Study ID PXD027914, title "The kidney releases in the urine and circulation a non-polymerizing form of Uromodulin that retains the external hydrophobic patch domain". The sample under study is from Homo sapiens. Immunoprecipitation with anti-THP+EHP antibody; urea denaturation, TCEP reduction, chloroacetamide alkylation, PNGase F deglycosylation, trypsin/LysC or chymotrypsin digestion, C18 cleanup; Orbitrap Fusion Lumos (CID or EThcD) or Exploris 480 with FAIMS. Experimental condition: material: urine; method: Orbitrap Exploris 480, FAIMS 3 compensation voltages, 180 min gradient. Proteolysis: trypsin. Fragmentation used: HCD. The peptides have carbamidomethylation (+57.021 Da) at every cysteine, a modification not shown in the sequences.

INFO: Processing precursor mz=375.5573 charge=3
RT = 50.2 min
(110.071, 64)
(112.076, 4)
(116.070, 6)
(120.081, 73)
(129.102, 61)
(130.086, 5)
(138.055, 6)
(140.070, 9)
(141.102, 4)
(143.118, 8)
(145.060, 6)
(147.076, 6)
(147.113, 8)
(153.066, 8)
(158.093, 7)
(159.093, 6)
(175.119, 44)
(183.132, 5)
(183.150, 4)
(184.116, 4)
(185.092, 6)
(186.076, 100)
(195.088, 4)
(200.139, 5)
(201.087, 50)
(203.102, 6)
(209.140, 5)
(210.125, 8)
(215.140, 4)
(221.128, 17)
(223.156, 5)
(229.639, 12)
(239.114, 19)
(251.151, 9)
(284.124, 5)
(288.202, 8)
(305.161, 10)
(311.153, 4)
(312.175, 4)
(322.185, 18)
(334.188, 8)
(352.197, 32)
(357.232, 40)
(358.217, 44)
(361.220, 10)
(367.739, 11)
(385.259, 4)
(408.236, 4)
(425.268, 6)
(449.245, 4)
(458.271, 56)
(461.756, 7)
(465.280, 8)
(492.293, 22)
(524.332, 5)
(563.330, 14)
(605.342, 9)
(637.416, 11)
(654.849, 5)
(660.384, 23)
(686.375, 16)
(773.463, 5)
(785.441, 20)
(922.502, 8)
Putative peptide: ITHLPAGIFR
ID confidence: 99%
Not ruled out: none
Calculated monoisotopic mass: 1123.6502 Da | Backbone bonds with an ion: 7 of 9 | Source protein: Carboxypeptidase N subunit 2 (CPN2, P22792) | Organism: Homo sapiens | Specificity: one end was not made by the enzyme | Residues whose order the peaks leave open: I1-T2, G7-I8
What each peak is:
(110.071, 64) <immonium H>
(112.076, 4) <none>
(116.070, 6) <none>
(120.081, 73) <immonium F>
(129.102, 61) <none>
(130.086, 5) <none>
(138.055, 6) <none>
(140.070, 9) <none>
(141.102, 4) <none>
(143.118, 8) <none>
(145.060, 6) <none>
(147.076, 6) <none>
(147.113, 8) <none>
(153.066, 8) <none>
(158.093, 7) <y1-NH3>
(159.093, 6) <none>
(175.119, 44) <y1>
(183.132, 5) <none>
(183.150, 4) <none>
(184.116, 4) <none>
(185.092, 6) <none>
(186.076, 100) <none>
(195.088, 4) <none>
(200.139, 5) <none>
(201.087, 50) <none>
(203.102, 6) <none>
(209.140, 5) <none>
(210.125, 8) <none>
(215.140, 4) <b2>
(221.128, 17) <none>
(223.156, 5) <none>
(229.639, 12) <none>
(239.114, 19) <none>
(251.151, 9) <none>
(284.124, 5) <none>
(288.202, 8) <none>
(305.161, 10) <y2-NH3>
(311.153, 4) <none>
(312.175, 4) <none>
(322.185, 18) <y2>
(334.188, 8) <b3-H2O>
(352.197, 32) <b3>
(357.232, 40) <none>
(358.217, 44) <none>
(361.220, 10) <none>
(367.739, 11) <none>
(385.259, 4) <none>
(408.236, 4) <none>
(425.268, 6) <none>
(449.245, 4) <none>
(458.271, 56) <none>
(461.756, 7) <none>
(465.280, 8) <b4>
(492.293, 22) <y4>
(524.332, 5) <none>
(563.330, 14) <y5>
(605.342, 9) <none>
(637.416, 11) <none>
(654.849, 5) <none>
(660.384, 23) <y6>
(686.375, 16) <none>
(773.463, 5) <y7>
(785.441, 20) <none>
(922.502, 8) <none>